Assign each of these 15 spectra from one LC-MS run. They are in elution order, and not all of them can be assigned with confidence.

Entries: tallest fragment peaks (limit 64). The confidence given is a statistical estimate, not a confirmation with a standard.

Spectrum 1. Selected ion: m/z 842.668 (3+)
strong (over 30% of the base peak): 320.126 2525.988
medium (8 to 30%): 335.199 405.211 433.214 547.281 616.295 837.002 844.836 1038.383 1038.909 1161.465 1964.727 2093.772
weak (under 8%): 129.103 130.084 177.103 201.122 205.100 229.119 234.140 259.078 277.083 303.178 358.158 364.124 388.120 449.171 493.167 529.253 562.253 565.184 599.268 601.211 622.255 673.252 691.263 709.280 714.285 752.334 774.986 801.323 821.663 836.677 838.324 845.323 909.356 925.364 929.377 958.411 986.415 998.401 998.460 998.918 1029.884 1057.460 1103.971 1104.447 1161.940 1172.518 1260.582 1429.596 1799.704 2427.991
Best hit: GFDIEM[+15.9949]ESGDADADAGSKS[+79.9663]PDTSK
Match confidence: secure, 98%
Other contenders: none
Calculated mass: 2524.9789 Da; Bond coverage: 13 of 23; Measured neutral mass: 2524.982 Da; Residues the ladder does not order: G1-F2, G9-D10, A11-D12, A13-D14, G16-S19, D21-K24
Marked peaks: 547.281 [y5]; 986.415 [y9]; 1057.460 [y10 +A]; 622.255 [y12(2+) +AD]; 1429.596 [y14 +AD]; 801.323 [y16(2+) +GD]; 844.836 [y17(2+) +S]; 909.356 [y18(2+) +E]; 1964.727 [y19 +M[+15.9949]]; 2093.772 [y20 +E]; 1161.465 [y22(2+) +DI]; 205.100 [b2 +GF]; 320.126 [b3 +D]; 433.214 [b4 +I]; 562.253 [b5 +E]; 709.280 [b6 +M[+15.9949]]; 838.324 [b7 +E]; 925.364 [b8 +S]; 1038.909 [b20(2+)]; 129.103 [y1-18]; 130.084 [y1-17]; 529.253 [y5-18]; 616.295 [y6-98]; 1260.582 [y13-98]; 752.334 [y16-98(2+)]; 1799.704 [y18-18]; 998.401 [y20-98(2+)]; 1038.383 [y20-18(2+)]; 691.263 [b6-18]; 1104.447 [b11-64]; 1029.884 [b20-18(2+)]; 177.103 [a2]; 836.677 [p-18(3+)]; 837.002 [p-17(3+)]; 2525.988 [p]; 201.122 [int DI-28]; 229.119 [int DI]

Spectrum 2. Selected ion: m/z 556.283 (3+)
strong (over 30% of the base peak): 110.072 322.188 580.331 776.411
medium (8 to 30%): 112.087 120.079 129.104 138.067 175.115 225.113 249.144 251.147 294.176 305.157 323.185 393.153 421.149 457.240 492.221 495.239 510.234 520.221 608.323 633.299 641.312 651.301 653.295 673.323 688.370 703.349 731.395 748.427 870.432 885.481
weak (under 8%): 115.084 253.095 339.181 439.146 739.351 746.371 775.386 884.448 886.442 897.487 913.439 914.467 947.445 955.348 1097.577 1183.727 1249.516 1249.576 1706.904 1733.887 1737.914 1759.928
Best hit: unidentified
Measured neutral mass: 1665.827 Da

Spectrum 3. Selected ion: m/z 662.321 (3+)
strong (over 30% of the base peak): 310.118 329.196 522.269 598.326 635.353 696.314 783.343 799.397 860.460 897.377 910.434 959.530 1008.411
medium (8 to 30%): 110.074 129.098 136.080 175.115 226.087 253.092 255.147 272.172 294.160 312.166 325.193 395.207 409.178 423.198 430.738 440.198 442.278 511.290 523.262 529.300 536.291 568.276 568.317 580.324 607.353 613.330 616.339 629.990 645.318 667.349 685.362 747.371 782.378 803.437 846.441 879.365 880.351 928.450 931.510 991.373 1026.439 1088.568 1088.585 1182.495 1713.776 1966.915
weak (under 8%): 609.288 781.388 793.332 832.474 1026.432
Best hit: IVGHDIPAGVENSSS[+79.9663]LGPR
Match confidence: uncertain, 60%
Other contenders: IVGHDIPAGVENSS[+79.9663]SLGPR, outside chance, 30%; IVGHDIPAGVENS[+79.9663]SSLGPR, outside chance, 10%
Measured neutral mass: 1983.941 Da
Marked peaks for the first candidate: 272.172 [y2 +PR]; 329.196 [y3 +G]; 442.278 [y4 +L]; 696.314 [y6 +SS[+79.9663]]; 783.343 [y7 +S]; 897.377 [y8 +N]; 1026.432 [y9 +E]; 1182.495 [y11 +GV]; 522.269 [b5]; 635.353 [b6 +I]; 803.437 [b8 +PA]; 860.460 [b9 +G]; 430.738 [b9(2+)]; 959.530 [b10 +V]; 1088.568 [b11 +E]; 645.318 [b13(2+) +NS]; 1713.776 [b17]; 255.147 [y2-17]; 312.166 [y3-17]; 511.290 [y5-98]; 598.326 [y6-98]; 685.362 [y7-98]; 799.397 [y8-98]; 879.365 [y8-18]; 880.351 [y8-17]; 440.198 [y8-18(2+)]; 928.450 [y9-98]; 1008.411 [y9-18]; 607.353 [a6]; 253.092 [int HD]; 423.198 [int GHDI]; 568.276 [int PAGVEN]; 110.074 [Imm-H]

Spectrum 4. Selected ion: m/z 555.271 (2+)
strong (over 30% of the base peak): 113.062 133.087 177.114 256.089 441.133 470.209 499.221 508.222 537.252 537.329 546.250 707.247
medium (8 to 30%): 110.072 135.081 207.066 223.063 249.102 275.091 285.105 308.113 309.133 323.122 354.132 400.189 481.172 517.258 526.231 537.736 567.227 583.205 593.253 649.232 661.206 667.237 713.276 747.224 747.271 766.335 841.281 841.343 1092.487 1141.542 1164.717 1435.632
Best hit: unknown
Measured neutral mass: 1108.527 Da

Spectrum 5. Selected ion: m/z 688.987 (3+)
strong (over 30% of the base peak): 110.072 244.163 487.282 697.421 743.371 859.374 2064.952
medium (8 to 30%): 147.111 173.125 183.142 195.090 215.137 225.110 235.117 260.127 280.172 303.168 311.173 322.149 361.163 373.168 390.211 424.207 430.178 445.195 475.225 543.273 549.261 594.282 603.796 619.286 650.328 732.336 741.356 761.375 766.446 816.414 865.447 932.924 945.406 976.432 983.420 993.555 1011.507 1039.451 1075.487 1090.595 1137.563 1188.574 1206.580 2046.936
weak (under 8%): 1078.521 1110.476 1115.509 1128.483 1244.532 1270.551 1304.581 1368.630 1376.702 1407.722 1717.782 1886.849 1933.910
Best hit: LSSS[+79.9663]PHGIPTGSS[+79.9663]PIGSVPK
Match confidence: uncertain, 60%
Other contenders: LSS[+79.9663]SPHGIPTGSS[+79.9663]PIGSVPK, outside chance, 10%; LSSS[+79.9663]PHGIPTGS[+79.9663]SPIGSVPK, outside chance, 10%; another sequence or form, outside chance, 20%
Measured neutral mass: 2063.939 Da
Marked peaks for the first candidate: 147.111 [y1 +K]; 244.163 [y2 +P]; 487.282 [y5 +GSV]; 697.421 [y7 +PI]; 1206.580 [y12]; 603.796 [y12(2+)]; 1376.702 [y14 +GI]; 932.924 [y18(2+)]; 976.432 [y19(2+) +S]; 859.374 [b8]; 766.446 [y8-98]; 424.207 [y8-17(2+)]; 1188.574 [y12-18]; 1039.451 [b10-18]; 1270.551 [b13-98]; 173.125 [a2]; 2064.952 [p]; 110.072 [Imm-H]

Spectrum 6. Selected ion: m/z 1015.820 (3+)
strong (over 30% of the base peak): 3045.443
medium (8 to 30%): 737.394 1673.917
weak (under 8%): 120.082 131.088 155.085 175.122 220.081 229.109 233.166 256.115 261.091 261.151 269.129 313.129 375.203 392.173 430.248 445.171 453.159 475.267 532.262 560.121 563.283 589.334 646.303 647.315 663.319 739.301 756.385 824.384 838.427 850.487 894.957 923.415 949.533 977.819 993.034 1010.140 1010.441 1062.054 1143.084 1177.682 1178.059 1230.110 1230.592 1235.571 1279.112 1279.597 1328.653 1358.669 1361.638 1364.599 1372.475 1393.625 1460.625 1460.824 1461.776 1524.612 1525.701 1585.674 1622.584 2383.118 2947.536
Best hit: IFNNSSGSSS[+79.9663]PVDGRPADEVVLPNTLHR
Match confidence: uncertain, 55%
Other contenders: IFNNSSGS[+79.9663]SSPVDGRPADEVVLPNTLHR, outside chance, 25%; IFNNSSGSS[+79.9663]SPVDGRPADEVVLPNTLHR, outside chance, 10%
Measured neutral mass: 3044.438 Da
Marked peaks for the first candidate: 175.122 [y1 +R]; 737.394 [y6]; 850.487 [y7 +L]; 1177.682 [y10 +EVV]; 589.334 [y10(2+)]; 1673.917 [y15]; 894.957 [y16(2+) +D]; 993.034 [y18(2+) +PV]; 2383.118 [y22]; 1235.571 [y23(2+) +S]; 1279.112 [y24(2+) +S]; 375.203 [b3 +IFN]; 663.319 [b6 +NSS]; 1585.674 [b15]; 1143.084 [y22-98(2+)]; 1230.110 [y24-98(2+)]; 233.166 [a2]; 1010.140 [p-17(3+)]; 3045.443 [p]; 120.082 [Imm-F]

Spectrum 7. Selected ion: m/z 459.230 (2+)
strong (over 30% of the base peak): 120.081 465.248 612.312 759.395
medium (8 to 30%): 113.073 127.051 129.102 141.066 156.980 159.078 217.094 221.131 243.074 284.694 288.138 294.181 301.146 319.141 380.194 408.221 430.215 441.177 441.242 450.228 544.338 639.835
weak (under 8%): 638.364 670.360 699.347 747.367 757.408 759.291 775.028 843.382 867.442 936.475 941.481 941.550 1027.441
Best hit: no reliable match
Measured neutral mass: 916.445 Da

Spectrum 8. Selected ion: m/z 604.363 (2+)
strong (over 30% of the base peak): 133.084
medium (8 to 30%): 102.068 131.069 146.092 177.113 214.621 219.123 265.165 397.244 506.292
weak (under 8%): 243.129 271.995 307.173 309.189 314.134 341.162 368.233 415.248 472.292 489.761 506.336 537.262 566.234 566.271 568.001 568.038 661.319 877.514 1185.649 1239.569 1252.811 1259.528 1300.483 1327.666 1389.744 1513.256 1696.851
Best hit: unknown
Measured neutral mass: 1206.711 Da

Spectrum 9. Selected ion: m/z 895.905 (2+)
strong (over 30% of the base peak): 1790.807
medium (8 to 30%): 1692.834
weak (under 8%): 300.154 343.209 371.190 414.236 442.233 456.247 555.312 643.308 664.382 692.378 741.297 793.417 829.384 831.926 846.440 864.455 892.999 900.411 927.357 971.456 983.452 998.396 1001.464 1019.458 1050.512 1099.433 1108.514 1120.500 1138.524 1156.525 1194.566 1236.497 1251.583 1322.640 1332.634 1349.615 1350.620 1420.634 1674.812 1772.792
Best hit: AVEAALHTAGEGSSS[+79.9663]PAR
Match confidence: probable, 85%
Other contenders: AVEAALHTAGEGSS[+79.9663]SPAR, outside chance, 10%
Calculated mass: 1789.7996 Da; Bond coverage: 10 of 17; Measured neutral mass: 1789.795 Da; Residues the ladder does not order: A1-E3, G10-E11, G12-S13, S14-S15, P16-R18
Marked peaks for the first candidate: 343.209 [y3 +PAR]; 741.297 [y7]; 927.357 [y9 +GE]; 998.396 [y10 +A]; 1099.433 [y11 +T]; 1236.497 [y12 +H]; 1420.634 [y14 +AL]; 300.154 [b3 +AVE]; 371.190 [b4 +A]; 442.233 [b5 +A]; 555.312 [b6 +L]; 692.378 [b7 +H]; 793.417 [b8 +T]; 864.455 [b9 +A]; 1050.512 [b11 +GE]; 1194.566 [b13 +GS]; 643.308 [y7-98]; 829.384 [y9-98]; 900.411 [y10-98]; 1001.464 [y11-98]; 1138.524 [y12-98]; 1251.583 [y13-98]; 1322.640 [y14-98]; 846.440 [b9-18]; 1350.620 [b15-98]; 414.236 [a5]; 1790.807 [p]

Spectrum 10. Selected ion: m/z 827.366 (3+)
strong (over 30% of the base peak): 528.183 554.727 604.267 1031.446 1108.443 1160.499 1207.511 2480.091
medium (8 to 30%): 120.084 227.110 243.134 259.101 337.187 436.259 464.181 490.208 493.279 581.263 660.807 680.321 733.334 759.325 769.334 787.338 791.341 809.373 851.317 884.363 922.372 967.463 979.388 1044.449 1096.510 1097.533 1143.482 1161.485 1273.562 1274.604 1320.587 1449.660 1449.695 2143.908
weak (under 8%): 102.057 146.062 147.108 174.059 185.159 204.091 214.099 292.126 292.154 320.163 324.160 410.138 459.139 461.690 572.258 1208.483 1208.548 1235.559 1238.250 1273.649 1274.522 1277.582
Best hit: TNYEVSDPDSVLEGDLDGFIS[+79.9663]K
Match confidence: uncertain, 60%
Other contenders: another sequence or form, uncertain, 40%
Measured neutral mass: 2479.076 Da
Marked peaks: 214.099 [y3(2+) +IS[+79.9663]K]; 1031.446 [y9]; 1160.499 [y10 +E]; 1273.562 [y11 +L]; 1108.443 [b10]; 1207.511 [b11 +V]; 1320.587 [b12 +L]; 1449.660 [b13 +E]; 1143.482 [y10-17]; 120.084 [Imm-F]

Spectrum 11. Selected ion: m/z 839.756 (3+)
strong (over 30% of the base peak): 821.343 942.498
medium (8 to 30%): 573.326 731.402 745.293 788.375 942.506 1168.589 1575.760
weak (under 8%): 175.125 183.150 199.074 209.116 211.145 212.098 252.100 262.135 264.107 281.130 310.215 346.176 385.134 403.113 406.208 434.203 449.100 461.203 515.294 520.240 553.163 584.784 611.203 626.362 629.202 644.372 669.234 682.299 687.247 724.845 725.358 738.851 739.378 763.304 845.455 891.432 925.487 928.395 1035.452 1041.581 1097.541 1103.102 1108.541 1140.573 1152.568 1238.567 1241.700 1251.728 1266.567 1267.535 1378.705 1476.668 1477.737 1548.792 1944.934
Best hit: NTAFS[+79.9663]SLVAHSAPLVPNSAPLTSR
Match confidence: uncertain, 45%
Other contenders: NTAFSS[+79.9663]LVAHSAPLVPNSAPLTSR, outside chance, 25%; NTAFSSLVAHS[+79.9663]APLVPNSAPLTSR, outside chance, 20%
Measured neutral mass: 2516.246 Da
Marked peaks for the first candidate: 573.326 [y5]; 644.372 [y6 +A]; 731.402 [y7 +S]; 845.455 [y8 +N]; 942.498 [y9 +P]; 1041.581 [y10 +V]; 1251.728 [y12 +PL]; 626.362 [y12(2+)]; 434.203 [b4]; 1266.567 [b12]; 682.299 [b13(2+) +P]; 1476.668 [b14 +L]; 738.851 [b14(2+)]; 1575.760 [b15 +V]; 788.375 [b15(2+)]; 1944.934 [b19]; 346.176 [y3-17]; 925.487 [y9-17]; 199.074 [b2-17]; 1097.541 [b11-98]; 1168.589 [b12-98]; 584.784 [b12-98(2+)]; 1378.705 [b14-98]; 406.208 [a4]; 183.150 [int PL-28]; 211.145 [int PL]; 310.215 [int PLV]

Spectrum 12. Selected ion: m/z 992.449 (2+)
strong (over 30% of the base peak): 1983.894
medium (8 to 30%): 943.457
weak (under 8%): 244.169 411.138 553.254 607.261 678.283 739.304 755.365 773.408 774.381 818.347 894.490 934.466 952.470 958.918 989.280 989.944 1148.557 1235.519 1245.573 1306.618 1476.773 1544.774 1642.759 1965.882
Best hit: SRS[+79.9663]PVAASPVVNGEAAS[+79.9663]PK
Match confidence: uncertain, 50%
Other contenders: S[+79.9663]RSPVAASPVVNGEAAS[+79.9663]PK, uncertain, 40%
Measured neutral mass: 1982.883 Da
Marked peaks for the first candidate: 244.169 [y2 +PK]; 739.304 [y7]; 1148.557 [y11]; 1306.618 [y13 +AS]; 411.138 [b3 +SRS[+79.9663]]; 607.261 [b5 +PV]; 755.365 [y8-98]; 818.347 [b8-18]; 1642.759 [b17-98]; 943.457 [p-98(2+)]

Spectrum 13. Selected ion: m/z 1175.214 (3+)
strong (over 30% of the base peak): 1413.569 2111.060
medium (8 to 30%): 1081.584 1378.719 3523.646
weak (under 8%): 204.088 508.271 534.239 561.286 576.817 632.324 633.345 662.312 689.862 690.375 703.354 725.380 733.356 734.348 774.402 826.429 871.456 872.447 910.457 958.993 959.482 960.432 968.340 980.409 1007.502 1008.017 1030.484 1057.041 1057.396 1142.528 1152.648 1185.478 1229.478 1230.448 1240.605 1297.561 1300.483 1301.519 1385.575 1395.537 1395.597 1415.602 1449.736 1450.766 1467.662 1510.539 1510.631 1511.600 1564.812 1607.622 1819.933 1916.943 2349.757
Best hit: [+42.0106]-ADPAHSS[+79.9663]PTAGDALPPPPASDAPEAPLPAAAADLDK
Match confidence: favoured, 70%
Other contenders: [+42.0106]-ADPAHS[+79.9663]SPTAGDALPPPPASDAPEAPLPAAAADLDK, outside chance, 20%; another sequence or form, outside chance, 10%
Measured neutral mass: 3522.620 Da
Marked peaks for the first candidate: 561.286 [y5]; 632.324 [y6 +A]; 703.354 [y7 +A]; 774.402 [y8 +A]; 871.456 [y9 +P]; 1081.584 [y11 +PL]; 1152.648 [y12 +A]; 576.817 [y12(2+)]; 1378.719 [y14 +PE]; 689.862 [y14(2+)]; 1449.736 [y15 +A]; 725.380 [y15(2+)]; 1564.812 [y16 +D]; 1819.933 [y19 +PAS]; 910.457 [y19(2+)]; 1916.943 [y20 +P]; 958.993 [y20(2+)]; 1007.502 [y21(2+) +P]; 2111.060 [y22 +P]; 534.239 [b5]; 1057.396 [b10]; 1300.483 [b13 +GDA]; 1413.569 [b14 +L]; 1510.631 [b15 +P]; 980.409 [b20(2+)]; 968.340 [b9-18]; 1395.537 [b14-18]; 1385.575 [a14]

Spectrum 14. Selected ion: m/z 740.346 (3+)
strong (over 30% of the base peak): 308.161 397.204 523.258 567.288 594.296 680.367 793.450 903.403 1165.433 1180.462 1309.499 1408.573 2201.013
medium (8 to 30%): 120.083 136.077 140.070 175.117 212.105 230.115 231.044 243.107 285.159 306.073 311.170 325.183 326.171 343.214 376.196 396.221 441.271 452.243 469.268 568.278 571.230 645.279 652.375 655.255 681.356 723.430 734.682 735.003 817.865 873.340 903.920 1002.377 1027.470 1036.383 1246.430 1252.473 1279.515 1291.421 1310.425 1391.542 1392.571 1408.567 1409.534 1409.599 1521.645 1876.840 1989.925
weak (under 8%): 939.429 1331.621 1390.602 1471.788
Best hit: unidentified
Measured neutral mass: 2218.016 Da

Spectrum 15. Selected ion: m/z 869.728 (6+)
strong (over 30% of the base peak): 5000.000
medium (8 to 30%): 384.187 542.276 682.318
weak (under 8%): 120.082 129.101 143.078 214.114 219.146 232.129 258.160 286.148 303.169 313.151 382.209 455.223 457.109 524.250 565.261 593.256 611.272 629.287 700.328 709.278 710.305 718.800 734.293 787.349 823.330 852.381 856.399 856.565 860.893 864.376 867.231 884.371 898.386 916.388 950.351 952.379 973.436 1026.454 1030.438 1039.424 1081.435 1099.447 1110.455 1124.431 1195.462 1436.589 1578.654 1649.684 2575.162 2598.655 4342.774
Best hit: unidentified
Measured neutral mass: 5212.324 Da

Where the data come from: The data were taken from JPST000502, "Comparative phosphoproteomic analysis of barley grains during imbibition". Sample details: organism: Hordeum vulgare; strain: Golden Promise; material: embryo; extract: phosphopeptide enrichment (HAMMOC, titania). Cleaved with trypsin. Data were collected on TripleTOF 5600.